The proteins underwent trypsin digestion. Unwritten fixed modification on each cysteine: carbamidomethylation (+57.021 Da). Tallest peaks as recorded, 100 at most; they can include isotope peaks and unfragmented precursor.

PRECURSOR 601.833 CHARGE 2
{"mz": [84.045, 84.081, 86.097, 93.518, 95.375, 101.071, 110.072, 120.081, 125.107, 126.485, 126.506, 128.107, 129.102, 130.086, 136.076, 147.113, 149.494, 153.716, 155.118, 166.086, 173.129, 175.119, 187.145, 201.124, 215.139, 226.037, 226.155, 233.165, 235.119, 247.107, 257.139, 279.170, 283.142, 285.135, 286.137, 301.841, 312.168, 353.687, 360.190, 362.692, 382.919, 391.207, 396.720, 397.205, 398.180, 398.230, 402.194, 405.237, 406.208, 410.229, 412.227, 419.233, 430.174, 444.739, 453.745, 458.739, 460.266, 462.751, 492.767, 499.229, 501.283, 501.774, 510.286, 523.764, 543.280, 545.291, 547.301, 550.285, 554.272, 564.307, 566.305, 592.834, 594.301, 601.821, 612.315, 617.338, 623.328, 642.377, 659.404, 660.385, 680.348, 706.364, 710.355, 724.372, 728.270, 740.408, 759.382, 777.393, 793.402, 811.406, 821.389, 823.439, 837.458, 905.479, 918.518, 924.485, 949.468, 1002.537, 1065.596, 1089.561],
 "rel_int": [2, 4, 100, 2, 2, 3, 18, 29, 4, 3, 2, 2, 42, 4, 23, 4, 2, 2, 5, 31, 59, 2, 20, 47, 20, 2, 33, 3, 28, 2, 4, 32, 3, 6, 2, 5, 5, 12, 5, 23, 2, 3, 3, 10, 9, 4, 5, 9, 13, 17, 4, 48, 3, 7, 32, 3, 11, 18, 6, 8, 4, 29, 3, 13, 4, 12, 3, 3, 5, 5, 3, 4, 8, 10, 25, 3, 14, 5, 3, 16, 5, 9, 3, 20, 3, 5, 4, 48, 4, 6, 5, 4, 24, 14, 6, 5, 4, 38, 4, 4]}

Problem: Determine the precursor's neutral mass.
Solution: Using (m/z − 1.00728) × 2, the mass is 1201.651 Da.

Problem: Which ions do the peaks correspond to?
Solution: y1 +F = 166.086 | y2 +L = 279.170 | y4 +YT = 543.280 | y5 +H = 680.348 | y6 +P = 777.393 | y7 +K = 905.479 | y8 +P = 1002.537 | y8++ = 501.774 | y9 +S = 1089.561 | y9++ = 545.291 | b2 +LS = 201.124 | b6 = 660.385 | b7 +Y = 823.439 | b7++ = 412.227 | b8 +T = 924.485 | b8++ = 462.751 | y6-H2O = 759.382 | y7-NH3++ = 444.739 | y8-H2O++ = 492.767 | b6-H2O = 642.377 | b8-H2O++ = 453.745 | b9-H2O++ = 510.286 | a2 = 173.129 | p-H2O++ = 592.834 | int TL-CO = 187.145 | int TL = 215.139 | int PK = 226.155 | int PH = 235.119 | int PHY = 398.180 | int PKPH = 460.266 | int PHYT = 499.229 | int PHYTL = 612.315 | int PKPHY = 623.328 | int PKPHYT = 724.372 | immonium K-NH3 = 84.081 | immonium L/I = 86.097 | immonium H = 110.072 | immonium F = 120.081 | immonium Y = 136.076

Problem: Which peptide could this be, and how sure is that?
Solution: {"LSPKPHYTLF": "99%"}

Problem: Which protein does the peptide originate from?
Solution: Eukaryotic translation initiation factor 3 subunit J (HCR1, A0A8S8ZQS6), residues 184 to 193.

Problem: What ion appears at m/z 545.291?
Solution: The peak at m/z 545.291 is the ion y9++, which here means the last 9 residues (SPKPHYTLF), charge 2+.